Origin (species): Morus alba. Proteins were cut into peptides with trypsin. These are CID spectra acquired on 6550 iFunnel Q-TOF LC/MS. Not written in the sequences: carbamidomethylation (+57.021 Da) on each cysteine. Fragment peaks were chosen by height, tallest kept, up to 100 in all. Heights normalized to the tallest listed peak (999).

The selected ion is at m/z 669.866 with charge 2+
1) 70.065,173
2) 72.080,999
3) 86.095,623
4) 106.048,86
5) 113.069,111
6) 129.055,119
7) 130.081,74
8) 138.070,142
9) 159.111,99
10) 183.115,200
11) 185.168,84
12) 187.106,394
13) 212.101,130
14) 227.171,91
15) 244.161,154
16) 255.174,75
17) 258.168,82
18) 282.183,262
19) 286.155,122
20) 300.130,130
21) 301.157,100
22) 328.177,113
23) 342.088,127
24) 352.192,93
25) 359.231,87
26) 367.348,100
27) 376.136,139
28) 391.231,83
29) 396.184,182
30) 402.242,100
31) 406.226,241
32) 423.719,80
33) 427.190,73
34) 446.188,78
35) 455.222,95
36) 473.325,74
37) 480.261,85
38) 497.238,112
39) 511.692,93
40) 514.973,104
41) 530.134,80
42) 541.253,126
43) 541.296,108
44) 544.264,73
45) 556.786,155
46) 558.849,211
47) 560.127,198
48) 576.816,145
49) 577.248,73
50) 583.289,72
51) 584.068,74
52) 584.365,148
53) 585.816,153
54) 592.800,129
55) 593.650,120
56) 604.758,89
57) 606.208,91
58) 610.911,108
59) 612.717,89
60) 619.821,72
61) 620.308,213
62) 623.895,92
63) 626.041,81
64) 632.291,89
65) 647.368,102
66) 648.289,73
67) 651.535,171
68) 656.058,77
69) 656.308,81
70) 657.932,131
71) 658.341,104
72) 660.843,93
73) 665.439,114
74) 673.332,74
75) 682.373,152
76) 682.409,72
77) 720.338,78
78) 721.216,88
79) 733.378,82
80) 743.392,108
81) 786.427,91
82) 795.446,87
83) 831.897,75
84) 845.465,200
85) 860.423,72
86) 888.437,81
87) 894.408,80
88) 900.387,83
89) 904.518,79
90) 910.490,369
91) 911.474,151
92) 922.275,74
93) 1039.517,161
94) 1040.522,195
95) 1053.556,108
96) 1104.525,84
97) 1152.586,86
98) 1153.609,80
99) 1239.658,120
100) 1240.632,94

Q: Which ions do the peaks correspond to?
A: 72.080 = imm V | 86.095 = imm L/I | 159.111 = a2 | 187.106 = b2 | 282.183 = b3-H2O | 406.226 = y4 | 544.264 = b5 | 576.816 = y10 2+ | 660.843 = p-H2O 2+ | 682.373 = y6 | 795.446 = y7 | 910.490 = y8 | 1039.517 = y9 | 1040.522 = y9 13C | 1152.586 = y10 | 1239.658 = y11

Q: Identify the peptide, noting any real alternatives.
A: VSLEDLYLGTTK
Probability: 99%